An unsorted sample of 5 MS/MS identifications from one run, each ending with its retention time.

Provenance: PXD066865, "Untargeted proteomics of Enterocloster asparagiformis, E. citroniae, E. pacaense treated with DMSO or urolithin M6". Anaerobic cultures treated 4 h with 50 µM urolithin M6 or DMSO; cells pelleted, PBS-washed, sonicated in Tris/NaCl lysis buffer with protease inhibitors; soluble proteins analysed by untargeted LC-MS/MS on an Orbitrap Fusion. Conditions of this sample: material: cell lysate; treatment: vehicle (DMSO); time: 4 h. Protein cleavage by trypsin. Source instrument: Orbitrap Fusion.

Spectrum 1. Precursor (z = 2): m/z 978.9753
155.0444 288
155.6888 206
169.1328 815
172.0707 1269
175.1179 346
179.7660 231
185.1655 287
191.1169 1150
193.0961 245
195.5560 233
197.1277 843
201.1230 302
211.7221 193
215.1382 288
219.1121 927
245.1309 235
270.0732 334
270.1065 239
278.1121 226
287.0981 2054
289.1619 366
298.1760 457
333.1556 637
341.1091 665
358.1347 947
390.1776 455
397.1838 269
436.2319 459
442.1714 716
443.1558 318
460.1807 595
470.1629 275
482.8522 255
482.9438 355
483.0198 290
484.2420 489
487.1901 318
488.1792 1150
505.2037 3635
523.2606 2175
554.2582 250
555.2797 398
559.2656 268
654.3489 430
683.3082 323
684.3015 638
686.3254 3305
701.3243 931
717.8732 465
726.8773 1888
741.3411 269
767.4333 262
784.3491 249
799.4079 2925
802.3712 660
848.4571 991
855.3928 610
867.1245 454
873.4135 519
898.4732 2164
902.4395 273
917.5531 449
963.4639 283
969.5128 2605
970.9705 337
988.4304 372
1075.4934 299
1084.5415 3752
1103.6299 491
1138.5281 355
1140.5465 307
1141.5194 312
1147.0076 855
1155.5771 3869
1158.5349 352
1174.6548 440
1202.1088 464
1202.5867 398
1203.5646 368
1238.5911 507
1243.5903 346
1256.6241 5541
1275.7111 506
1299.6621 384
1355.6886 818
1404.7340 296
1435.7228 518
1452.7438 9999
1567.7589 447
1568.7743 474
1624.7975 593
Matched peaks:
| m/z | ion |
|---|---|
| 175.1179 | y1 +R |
| 289.1619 | y2 +N |
| 436.2319 | y3 +F |
| 523.2606 | y4 +S |
| 686.3254 | y5 +Y |
| 799.4079 | y6 +I |
| 898.4732 | y7 +V |
| 969.5128 | y8 +A |
| 1084.5415 | y9 +D |
| 1155.5771 | y10 +A |
| 1256.6241 | y11 +T |
| 1355.6886 | y12 +V |
| 1452.7438 | y13 +P |
| 726.8773 | y13^2 |
| 1567.7589 | y14 +D |
| 1624.7975 | y15 +G |
| 219.1121 | b2 +FA |
| 333.1556 | b3 +N |
| 390.1776 | b4 +G |
| 505.2037 | b5 +D |
| 701.3243 | b7 +PV |
| 802.3712 | b8 +T |
| 873.4135 | b9 +A |
| 988.4304 | b10 +D |
| 1158.5349 | b12 +AV |
| 1435.7228 | y13-17 |
| 717.8732 | y13-18^2 |
| 487.1901 | b5-18 |
| 488.1792 | b5-17 |
| 683.3082 | b7-18 |
| 684.3015 | b7-17 |
| 855.3928 | b9-18 |
| 1141.5194 | b12-17 |
| 191.1169 | a2 |
| 169.1328 | internal-PV-28 |
| 172.0707 | internal-NG |
| 197.1277 | internal-PV |
| 201.1230 | internal-VT |
| 270.1065 | internal-GDP |
| 287.0981 | internal-NGD |
| 298.1760 | internal-PVT |
| 358.1347 | internal-ANGD |
| 484.2420 | internal-PVTAD |
| 555.2797 | internal-PVTADA |
| 1568.7743 | y14 M+1 |
Leading candidate: FANGDPVTADAVIYSFNR
Confidence: confident
Not ruled out: nothing close
RT: 118.1 min

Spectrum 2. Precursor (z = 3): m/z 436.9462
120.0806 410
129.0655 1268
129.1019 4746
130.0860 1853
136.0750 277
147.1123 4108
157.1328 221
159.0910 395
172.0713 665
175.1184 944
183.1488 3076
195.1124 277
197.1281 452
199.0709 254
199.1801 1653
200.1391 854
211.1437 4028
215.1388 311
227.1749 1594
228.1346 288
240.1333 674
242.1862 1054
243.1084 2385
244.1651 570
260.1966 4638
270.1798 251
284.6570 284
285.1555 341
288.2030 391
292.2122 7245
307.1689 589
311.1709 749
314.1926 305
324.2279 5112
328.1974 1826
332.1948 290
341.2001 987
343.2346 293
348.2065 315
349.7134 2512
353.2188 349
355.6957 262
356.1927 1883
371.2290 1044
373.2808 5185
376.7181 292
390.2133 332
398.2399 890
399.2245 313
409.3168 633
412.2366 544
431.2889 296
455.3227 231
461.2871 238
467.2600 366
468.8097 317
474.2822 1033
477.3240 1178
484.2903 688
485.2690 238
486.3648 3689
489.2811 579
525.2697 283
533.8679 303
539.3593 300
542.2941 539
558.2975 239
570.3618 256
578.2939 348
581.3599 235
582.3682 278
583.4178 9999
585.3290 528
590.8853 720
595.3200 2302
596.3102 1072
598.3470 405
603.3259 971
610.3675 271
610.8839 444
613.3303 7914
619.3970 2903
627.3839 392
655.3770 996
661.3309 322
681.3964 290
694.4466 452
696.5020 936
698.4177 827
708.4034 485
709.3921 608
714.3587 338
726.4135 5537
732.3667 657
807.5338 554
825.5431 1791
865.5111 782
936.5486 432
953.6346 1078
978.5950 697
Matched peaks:
| m/z | ion |
|---|---|
| 147.1123 | y1 +K |
| 260.1966 | y2 +I |
| 373.2808 | y3 +I |
| 486.3648 | y4 +I |
| 583.4178 | y5 +P |
| 292.2122 | y5^2 |
| 696.5020 | y6 +L |
| 825.5431 | y7 +E |
| 953.6346 | y8 +K |
| 477.3240 | y8^2 |
| 533.8679 | y9^2 +I |
| 590.8853 | y10^2 +N |
| 619.3970 | y11^2 +G |
| 129.0655 | b2 +AG |
| 243.1084 | b3 +N |
| 356.1927 | b4 +I |
| 484.2903 | b5 +K |
| 613.3303 | b6 +E |
| 307.1689 | b6^2 |
| 726.4135 | b7 +L |
| 412.2366 | b8^2 +P |
| 936.5486 | b9 +I |
| 129.1019 | y1-18 |
| 130.0860 | y1-17 |
| 242.1862 | y2-18 |
| 807.5338 | y7-18 |
| 468.8097 | y8-17^2 |
| 582.3682 | y10-17^2 |
| 610.8839 | y11-17^2 |
| 467.2600 | b5-17 |
| 595.3200 | b6-18 |
| 708.4034 | b7-18 |
| 709.3921 | b7-17 |
| 328.1974 | a4 |
| 698.4177 | a7 |
| 172.0713 | internal-GN |
| 183.1488 | internal-LP-28 |
| 199.1801 | internal-II-28 |
| 200.1391 | internal-NI-28 |
| 211.1437 | internal-LP |
| 227.1749 | internal-II |
| 228.1346 | internal-NI |
| 285.1555 | internal-GNI |
| 324.2279 | internal-LPI |
| 353.2188 | internal-IKE-18 |
| 371.2290 | internal-IKE |
| 485.2690 | internal-NIKE |
Leading candidate: AGNIKELPIIIK
Confidence: confident
Not ruled out: nothing close
RT: 87.1 min

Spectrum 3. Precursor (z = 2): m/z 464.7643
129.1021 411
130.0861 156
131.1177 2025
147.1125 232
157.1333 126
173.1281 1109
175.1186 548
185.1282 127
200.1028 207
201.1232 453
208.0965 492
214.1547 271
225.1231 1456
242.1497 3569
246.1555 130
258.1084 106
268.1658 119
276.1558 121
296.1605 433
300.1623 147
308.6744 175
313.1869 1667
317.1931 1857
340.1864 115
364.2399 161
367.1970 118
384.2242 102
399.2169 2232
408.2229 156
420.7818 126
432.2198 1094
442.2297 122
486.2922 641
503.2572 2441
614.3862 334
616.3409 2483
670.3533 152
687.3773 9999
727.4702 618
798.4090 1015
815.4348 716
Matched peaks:
| m/z | ion |
|---|---|
| 175.1186 | y1 +R |
| 246.1555 | y2 +A |
| 317.1931 | y3 +A |
| 432.2198 | y4 +D |
| 503.2572 | y5 +A |
| 616.3409 | y6 +L |
| 308.6744 | y6^2 |
| 687.3773 | y7 +A |
| 815.4348 | y8 +Q |
| 408.2229 | y8^2 |
| 242.1497 | b2 +IQ |
| 313.1869 | b3 +A |
| 670.3533 | y7-17 |
| 798.4090 | y8-17 |
| 399.2169 | y8-18^2 |
| 225.1231 | b2-17 |
| 296.1605 | b3-17 |
| 214.1547 | a2 |
| 157.1333 | internal-AL-28 |
| 185.1282 | internal-AL |
| 200.1028 | internal-QA |
| 258.1084 | internal-ADA |
| 384.2242 | internal-QALA |
Leading candidate: IQALADAAR
Confidence: confident
Not ruled out: nothing close
RT: 53.0 min

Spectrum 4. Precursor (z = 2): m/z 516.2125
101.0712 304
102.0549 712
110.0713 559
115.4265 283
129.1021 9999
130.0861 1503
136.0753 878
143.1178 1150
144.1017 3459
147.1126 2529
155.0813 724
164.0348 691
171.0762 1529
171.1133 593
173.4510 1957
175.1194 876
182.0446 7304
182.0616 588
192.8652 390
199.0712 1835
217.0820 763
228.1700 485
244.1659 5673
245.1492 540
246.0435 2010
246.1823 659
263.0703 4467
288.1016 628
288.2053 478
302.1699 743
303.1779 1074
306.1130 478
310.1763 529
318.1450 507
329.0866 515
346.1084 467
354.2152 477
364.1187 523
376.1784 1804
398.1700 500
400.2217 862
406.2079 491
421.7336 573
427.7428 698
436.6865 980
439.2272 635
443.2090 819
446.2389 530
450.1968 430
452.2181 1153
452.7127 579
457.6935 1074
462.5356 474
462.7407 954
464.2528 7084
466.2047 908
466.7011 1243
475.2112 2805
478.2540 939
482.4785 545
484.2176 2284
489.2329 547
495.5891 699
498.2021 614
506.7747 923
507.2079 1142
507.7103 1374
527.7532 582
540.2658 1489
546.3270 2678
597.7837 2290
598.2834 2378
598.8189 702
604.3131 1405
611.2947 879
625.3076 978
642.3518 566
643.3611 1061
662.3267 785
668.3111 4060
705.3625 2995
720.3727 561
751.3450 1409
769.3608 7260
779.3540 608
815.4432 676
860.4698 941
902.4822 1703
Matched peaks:
| m/z | ion |
|---|---|
| 147.1126 | y1 +K |
| 310.1763 | y2 +Y |
| 464.2528 | y4 +PG |
| 611.2947 | y5 +M(+15.99) |
| 668.3111 | y6 +G |
| 769.3608 | y7 +T |
| 263.0703 | b2 +DM(+15.99) |
| 364.1187 | b3 +T |
| 129.1021 | y1-18 |
| 130.0861 | y1-17 |
| 446.2389 | y4-18 |
| 604.3131 | y6-64 |
| 705.3625 | y7-64 |
| 751.3450 | y7-18 |
| 376.1784 | y7-18^2 |
| 199.0712 | b2-64 |
| 346.1084 | b3-18 |
| 484.2176 | p-64^2 |
| 507.2079 | p-18^2 |
| 288.1016 | internal-M(+15.99)TG-18 |
| 306.1130 | internal-M(+15.99)TG |
| 318.1450 | internal-PGY |
| 136.0753 | Imm-Y |
| 507.7103 | p-18^2 M+1 |
Leading candidate: DM(+15.99)TGM(+15.99)PGYK
Confidence: confident
Not ruled out: nothing close
RT: 33.3 min

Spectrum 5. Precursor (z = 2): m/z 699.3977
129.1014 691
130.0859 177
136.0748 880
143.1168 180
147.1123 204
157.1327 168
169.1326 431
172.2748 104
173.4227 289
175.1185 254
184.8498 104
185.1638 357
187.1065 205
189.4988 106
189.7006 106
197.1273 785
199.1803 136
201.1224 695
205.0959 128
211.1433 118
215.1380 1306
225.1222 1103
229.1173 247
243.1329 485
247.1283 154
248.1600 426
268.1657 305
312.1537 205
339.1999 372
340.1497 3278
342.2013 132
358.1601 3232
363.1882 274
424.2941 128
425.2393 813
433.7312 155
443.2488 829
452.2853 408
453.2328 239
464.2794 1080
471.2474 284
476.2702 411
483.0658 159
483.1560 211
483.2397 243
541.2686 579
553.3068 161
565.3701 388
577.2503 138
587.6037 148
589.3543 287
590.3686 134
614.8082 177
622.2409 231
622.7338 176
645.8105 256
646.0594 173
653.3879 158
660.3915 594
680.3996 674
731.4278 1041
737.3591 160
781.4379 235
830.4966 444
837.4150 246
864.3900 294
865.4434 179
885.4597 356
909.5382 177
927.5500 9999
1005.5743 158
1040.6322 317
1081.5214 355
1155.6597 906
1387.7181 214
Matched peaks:
| m/z | ion |
|---|---|
| 147.1123 | y1 +K |
| 248.1600 | y2 +T |
| 363.1882 | y3 +D |
| 476.2702 | y4 +L |
| 589.3543 | y5 +L |
| 660.3915 | y6 +A |
| 731.4278 | y7 +A |
| 830.4966 | y8 +V |
| 927.5500 | y9 +P |
| 464.2794 | y9^2 |
| 1040.6322 | y10 +I |
| 1155.6597 | y11 +D |
| 243.1329 | b2 +EL |
| 358.1601 | b3 +D |
| 471.2474 | b4 +I |
| 129.1014 | y1-18 |
| 130.0859 | y1-17 |
| 909.5382 | y9-18 |
| 225.1222 | b2-18 |
| 340.1497 | b3-18 |
| 453.2328 | b4-18 |
| 215.1380 | a2 |
| 443.2488 | a4 |
| 169.1326 | internal-PV-28 |
| 197.1273 | internal-PV |
| 201.1224 | internal-LD-28 |
| 211.1433 | internal-IP |
| 229.1173 | internal-LD |
| 268.1657 | internal-PVA |
| 339.1999 | internal-PVAA |
| 342.2013 | internal-LDI |
| 425.2393 | internal-DIPV |
| 452.2853 | internal-PVAAL |
| 565.3701 | internal-PVAALL |
Leading candidate: ELDIPVAALLDTK
Confidence: confident
Not ruled out: nothing close
RT: 135.4 min